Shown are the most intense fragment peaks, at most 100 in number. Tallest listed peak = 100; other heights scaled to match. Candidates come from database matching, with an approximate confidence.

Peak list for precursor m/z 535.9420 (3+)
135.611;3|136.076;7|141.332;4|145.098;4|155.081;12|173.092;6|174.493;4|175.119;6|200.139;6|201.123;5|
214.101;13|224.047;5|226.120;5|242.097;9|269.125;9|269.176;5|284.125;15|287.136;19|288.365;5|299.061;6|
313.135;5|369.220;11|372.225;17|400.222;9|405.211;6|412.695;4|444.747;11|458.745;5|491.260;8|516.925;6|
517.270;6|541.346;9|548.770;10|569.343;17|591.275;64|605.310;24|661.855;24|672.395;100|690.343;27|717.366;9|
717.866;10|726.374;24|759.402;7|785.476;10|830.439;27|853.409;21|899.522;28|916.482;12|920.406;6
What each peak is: 136.076 imm(Y); 155.081 b2; 175.119 y1; 284.125 b3; 287.136 y2-NH3; 405.211 y3; 458.745 b8²⁺; 491.260 y8²⁺; 548.770 y9²⁺; 591.275 y5; 605.310 y10²⁺; 661.855 y11²⁺; 690.343 y6; 717.366 y12-H2O²⁺; 717.866 y12-NH3²⁺; 726.374 y12²⁺; 853.409 y7; 916.482 b8
Sequence: GPELLN(deam)KYVGETER
Match confidence: secure
Other candidates: none close
PTMs: deamidation on N6 | Elemental formula: C70H112N18O25 | Cleavages seen: 10 of 13 | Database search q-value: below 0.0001 | From protein: AAA ATPase forming ring-shaped complexes (mpa, A0A0D8FXC0) | Residues: 306-319 | Species: Ferrimicrobium acidiphilum | Residues the ladder does not order: G1-P2, G10-E11, T12-E13

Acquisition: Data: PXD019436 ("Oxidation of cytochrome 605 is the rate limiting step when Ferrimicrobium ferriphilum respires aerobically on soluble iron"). Source species: Ferrimicrobium acidiphilum DSM 19497. Digestion was done with trypsin. Instrument used: Orbitrap Fusion. Fragmentation used: HCD.